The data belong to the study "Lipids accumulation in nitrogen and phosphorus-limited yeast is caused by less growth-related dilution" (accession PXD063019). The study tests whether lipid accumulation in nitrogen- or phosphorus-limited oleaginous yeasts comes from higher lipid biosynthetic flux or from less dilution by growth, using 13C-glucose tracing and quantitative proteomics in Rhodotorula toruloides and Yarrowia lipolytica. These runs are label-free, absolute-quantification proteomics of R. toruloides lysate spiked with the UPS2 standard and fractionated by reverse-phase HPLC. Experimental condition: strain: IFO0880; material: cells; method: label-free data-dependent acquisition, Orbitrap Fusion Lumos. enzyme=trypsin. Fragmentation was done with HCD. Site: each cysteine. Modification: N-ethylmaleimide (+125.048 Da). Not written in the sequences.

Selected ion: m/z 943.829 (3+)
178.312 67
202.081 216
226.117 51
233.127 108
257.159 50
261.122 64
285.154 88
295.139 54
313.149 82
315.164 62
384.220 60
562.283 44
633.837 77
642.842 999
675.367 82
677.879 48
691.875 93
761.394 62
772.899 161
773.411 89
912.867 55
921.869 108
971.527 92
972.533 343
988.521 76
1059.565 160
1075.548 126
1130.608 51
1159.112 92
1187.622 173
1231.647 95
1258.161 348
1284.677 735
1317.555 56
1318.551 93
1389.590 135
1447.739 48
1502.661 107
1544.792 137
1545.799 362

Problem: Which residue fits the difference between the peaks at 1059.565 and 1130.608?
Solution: The observed gap, 71.043, agrees with the residue mass of alanine (A), 71.037.

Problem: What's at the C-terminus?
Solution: It is lysine (K).

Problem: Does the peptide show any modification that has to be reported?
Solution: None.

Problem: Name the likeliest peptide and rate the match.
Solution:
* SNLPTPQHLSPLPYPGASPTVIAAASDK (99%)

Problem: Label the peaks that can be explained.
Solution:
* 202.081 = b2
* 226.117 = int PQ
* 233.127 = int PY-CO
* 261.122 = int PY
* 313.149 = int PGAS
* 315.164 = b3
* 562.283 = y6
* 633.837 = y14-H2O²⁺
* 642.842 = y14²⁺
* 675.367 = y7
* 691.875 = b13²⁺
* 772.899 = y16²⁺
* 773.411 = b14²⁺
* 972.533 = y10
* 988.521 = b9
* 1059.565 = y11
* 1075.548 = b10
* 1130.608 = y12
* 1159.112 = y23²⁺
* 1187.622 = y13
* 1258.161 = y25²⁺
* 1284.677 = y14
* 1447.739 = y15
* 1544.792 = y16
* 1545.799 = b14

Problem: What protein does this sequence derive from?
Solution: RHTO0S07e01288g1_1 (RHTO0S_07e01288g, A0A061AZC5, Rhodotorula toruloides), residues 594 to 621 (not unique: other genes encoding it, 1).

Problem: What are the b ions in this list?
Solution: b2, b3, b9, b10, b13 and b14.

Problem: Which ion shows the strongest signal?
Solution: The peak at m/z 642.842 is the ion y14²⁺, which here means the last 14 residues (PGASPTVIAAASDK), charge 2+.

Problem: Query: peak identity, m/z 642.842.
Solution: m/z 642.842: y14²⁺, the last 14 residues (PGASPTVIAAASDK), charge 2+.